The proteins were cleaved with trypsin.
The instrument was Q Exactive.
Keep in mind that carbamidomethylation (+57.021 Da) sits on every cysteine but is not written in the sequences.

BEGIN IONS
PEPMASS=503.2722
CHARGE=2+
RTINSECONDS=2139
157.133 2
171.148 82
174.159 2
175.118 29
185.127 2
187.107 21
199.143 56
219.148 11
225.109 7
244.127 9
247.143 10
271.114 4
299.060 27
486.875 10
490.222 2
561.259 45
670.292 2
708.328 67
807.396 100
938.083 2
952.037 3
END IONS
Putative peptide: VVVFAQ[+0.9840]GER
Confidence: 95%
Mods: deamidation on Q6 | Formula: C45H72N12O14 | Calculated mass: 1004.5291 Da | Error: +0.7 ppm | Bonds covered: 5 of 8 | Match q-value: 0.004 | Observed mass: 1004.530 Da
Matched peaks: 171.148 is a2, 175.118 is y1, 199.143 is b2, 219.148 is int(VF-CO), 247.143 is int(VF), 490.222 is y4, 561.259 is y5, 708.328 is y6, 807.396 is y7